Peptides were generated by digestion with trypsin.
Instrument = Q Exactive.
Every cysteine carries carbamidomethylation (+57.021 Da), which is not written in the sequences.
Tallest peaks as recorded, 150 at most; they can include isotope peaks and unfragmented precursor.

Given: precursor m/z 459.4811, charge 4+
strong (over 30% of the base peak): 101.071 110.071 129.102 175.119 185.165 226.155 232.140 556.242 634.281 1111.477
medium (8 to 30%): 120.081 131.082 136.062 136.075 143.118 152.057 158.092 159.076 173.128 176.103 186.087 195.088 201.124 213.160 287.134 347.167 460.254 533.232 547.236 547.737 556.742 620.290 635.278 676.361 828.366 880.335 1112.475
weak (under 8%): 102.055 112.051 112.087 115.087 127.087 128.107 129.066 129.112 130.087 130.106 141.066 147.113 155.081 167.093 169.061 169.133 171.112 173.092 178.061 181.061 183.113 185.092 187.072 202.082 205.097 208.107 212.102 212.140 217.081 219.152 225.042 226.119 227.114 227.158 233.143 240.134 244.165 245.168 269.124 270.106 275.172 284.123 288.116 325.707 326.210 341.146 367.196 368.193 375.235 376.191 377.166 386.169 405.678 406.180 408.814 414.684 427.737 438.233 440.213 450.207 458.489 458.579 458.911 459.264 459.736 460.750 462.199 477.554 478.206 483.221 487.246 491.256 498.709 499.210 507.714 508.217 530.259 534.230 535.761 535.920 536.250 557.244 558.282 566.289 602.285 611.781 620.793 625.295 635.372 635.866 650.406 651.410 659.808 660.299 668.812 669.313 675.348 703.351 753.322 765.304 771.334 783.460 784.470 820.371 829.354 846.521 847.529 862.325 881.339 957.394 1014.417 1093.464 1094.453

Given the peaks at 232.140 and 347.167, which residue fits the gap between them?
The spacing of 115.027 matches aspartate (D), whose residue mass is 115.027.

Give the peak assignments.
y1 at 175.12; y2 at 232.14; y3 at 347.17; y4 at 462.20; y5 at 533.23; y6 at 634.28; y7 at 771.33; y7++ at 386.17; y8 at 828.37; y8++ at 414.68; y9 at 957.39; y10 at 1014.42; y10++ at 507.71; y11 at 1111.48; y11++ at 556.24; y12++ at 620.29; y13++ at 668.81; b2 at 213.16; y1-NH3 at 158.09; y7-H2O at 753.32; y7-H2O++ at 377.17; y8-H2O++ at 405.68; y10-H2O++ at 498.71; y11-H2O at 1093.46; y11-NH3 at 1094.45; y11-H2O++ at 547.24; y12-NH3++ at 611.78; y13-H2O++ at 659.81; y13-NH3++ at 660.30; a2 at 185.17; int. PG-CO at 127.09; int. TG-CO at 131.08; int. TG-H2O at 141.07; int. PG at 155.08; int. TG at 159.08; int. GH-CO at 167.09; int. GE-H2O at 169.06; int. TA at 173.09; int. VT-CO at 173.13; int. VT-H2O at 183.11; int. GQ at 186.09; int. GE at 187.07; int. GH at 195.09; int. VT at 201.12; int. QP at 226.12; int. PK at 226.16; int. TGQ-H2O at 269.12; int. PGE at 284.12; int. TGQ at 287.13; int. PGEG at 341.15; int. PGEGH at 478.21; imm Q at 101.07; imm E at 102.06; imm H at 110.07; imm R-NH3 at 112.09; imm R at 129.11; int. PK isotope at 227.16; y2 isotope at 233.14; y8-H2O++ isotope at 406.18; y10-H2O++ isotope at 499.21; y10++ isotope at 508.22; y11-H2O++ isotope at 547.74; y11++ isotope at 556.74; y11++ 2nd isotope at 557.24; y12++ isotope at 620.79; y13++ isotope at 669.31; y11 isotope at 1112.48

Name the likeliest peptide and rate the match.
{"IVTGQPKPGEGHTADDGR": "secure, 99%"}

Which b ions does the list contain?
b2.

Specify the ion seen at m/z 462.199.
It is y4 at m/z 462.199: the last 4 residues (DDGR), charge 1+.

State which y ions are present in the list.
y1, y2, y3, y4, y5, y6, y7, y8, y9, y10, y11, y12 and y13.